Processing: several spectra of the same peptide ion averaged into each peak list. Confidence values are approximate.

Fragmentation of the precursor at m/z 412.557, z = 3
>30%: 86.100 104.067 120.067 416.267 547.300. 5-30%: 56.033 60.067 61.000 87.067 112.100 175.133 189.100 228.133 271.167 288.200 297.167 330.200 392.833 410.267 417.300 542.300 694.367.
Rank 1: GGLLNSFMQLR (confidence 99%)
Mods: none; Chemical formula: C54H90N16O15S; Order not fixed by the main ion series: G1-L3, L4-S6, L10-R11
Labelled peaks:
mz,ion
547.300,y4
416.267,y3
288.200,y2
228.133,b3
694.367,y5
542.300,b6

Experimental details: Species sampled: Rattus norvegicus. Fragmentation: CID.